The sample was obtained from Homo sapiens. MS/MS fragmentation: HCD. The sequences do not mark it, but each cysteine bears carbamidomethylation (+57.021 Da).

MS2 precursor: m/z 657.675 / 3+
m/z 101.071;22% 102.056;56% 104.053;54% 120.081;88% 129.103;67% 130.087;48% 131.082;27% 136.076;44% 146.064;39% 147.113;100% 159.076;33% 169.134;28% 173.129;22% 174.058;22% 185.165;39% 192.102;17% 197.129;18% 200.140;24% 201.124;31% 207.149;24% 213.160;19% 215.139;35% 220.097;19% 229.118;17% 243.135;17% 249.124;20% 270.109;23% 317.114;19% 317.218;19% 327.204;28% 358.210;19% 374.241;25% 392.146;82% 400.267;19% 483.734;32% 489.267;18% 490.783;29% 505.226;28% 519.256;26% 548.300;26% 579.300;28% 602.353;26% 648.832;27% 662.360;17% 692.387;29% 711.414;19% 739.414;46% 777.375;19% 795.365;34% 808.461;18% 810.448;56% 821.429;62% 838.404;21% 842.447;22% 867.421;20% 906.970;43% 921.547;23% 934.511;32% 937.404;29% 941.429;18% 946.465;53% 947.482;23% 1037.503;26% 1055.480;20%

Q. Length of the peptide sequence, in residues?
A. Residue count: 18.

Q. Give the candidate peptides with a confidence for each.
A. ASEERPPAQALEIMMGLK
Confidence in the match: high, 99%

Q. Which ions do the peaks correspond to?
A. Q immonium (101.071); E immonium (102.056); M immonium (104.053); y1-H2O (129.103); y1-NH3 (130.087); a2 (131.082); y1 (147.113); b2 (159.076); b3-H2O (270.109); y3 (317.218); b9++ (483.734); b10++ (519.256); y5 (579.300); y6 (692.387); y7 (821.429); b8 (838.404); y15++ (842.447); y16++ (906.970); y8 (934.511); b10 (1037.503)

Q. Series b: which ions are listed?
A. b2, b8, b9 and b10.